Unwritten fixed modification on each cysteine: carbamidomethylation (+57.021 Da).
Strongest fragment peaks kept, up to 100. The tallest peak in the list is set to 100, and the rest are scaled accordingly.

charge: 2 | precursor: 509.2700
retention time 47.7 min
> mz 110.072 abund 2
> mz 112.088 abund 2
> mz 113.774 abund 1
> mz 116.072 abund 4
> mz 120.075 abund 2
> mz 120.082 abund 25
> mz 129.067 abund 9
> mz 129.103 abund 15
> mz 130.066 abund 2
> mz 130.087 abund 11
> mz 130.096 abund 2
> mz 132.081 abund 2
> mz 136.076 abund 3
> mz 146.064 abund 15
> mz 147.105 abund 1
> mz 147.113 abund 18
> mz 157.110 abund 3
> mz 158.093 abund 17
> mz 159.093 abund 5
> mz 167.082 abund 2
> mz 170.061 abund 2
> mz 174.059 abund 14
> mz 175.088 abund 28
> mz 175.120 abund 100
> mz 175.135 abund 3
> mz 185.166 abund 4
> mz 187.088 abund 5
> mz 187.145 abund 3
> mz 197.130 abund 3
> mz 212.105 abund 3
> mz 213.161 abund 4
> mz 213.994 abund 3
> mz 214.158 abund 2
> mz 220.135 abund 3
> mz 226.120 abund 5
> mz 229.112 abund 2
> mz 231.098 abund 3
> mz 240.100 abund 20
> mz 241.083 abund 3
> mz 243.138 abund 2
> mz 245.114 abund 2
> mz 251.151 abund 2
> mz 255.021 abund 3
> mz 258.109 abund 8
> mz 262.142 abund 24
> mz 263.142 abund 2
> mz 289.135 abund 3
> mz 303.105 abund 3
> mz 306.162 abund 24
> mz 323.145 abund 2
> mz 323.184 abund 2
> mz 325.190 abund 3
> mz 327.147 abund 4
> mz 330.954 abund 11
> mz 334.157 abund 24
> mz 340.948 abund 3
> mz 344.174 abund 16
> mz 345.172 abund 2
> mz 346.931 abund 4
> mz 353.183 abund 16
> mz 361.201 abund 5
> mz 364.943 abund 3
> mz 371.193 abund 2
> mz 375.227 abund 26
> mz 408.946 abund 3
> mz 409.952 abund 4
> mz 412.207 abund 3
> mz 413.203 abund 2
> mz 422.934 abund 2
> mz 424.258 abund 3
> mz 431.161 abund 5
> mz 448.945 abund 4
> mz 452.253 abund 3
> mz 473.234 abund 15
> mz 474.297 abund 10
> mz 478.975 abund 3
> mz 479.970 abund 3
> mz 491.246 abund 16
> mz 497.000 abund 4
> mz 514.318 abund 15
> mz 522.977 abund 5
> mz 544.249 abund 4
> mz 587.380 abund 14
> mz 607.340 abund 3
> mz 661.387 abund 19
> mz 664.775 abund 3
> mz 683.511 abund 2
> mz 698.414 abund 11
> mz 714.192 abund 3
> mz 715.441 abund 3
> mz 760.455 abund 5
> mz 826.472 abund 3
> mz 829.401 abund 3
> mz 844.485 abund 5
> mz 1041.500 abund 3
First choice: (+42.01)-MEQLVLDK 99%
Modified residues: acetylation on the N-terminus
Formula: C44H76N10O15S
Share of listed intensity explained: 28%
Backbone bonds with an ion: 7 of 7
Source protein: Synapse-associated protein 1 (SYAP1, Q96A49)
Position in protein: 294-301
Taxon: Homo sapiens
Neutral mass: 1016.525 Da
Residues the ladder does not order: none
Peak annotations: {"147.113": "y1+", "262.142": "y2+", "375.227": "y3+", "474.297": "y4+", "587.380": "y5+", "715.441": "y6+", "844.485": "y7+", "174.059": "b1+", "303.105": "b2+", "431.161": "b3+", "544.249": "b4+", "129.103": "y1-H2O+", "130.087": "y1-NH3+", "245.114": "y2-NH3+", "698.414": "y6-NH3+", "826.472": "y7-H2O+", "146.064": "a1+", "353.183": "internal-EQL-H2O", "371.193": "internal-EQL"}

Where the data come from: Source organism: Homo sapiens. Fragmented using HCD.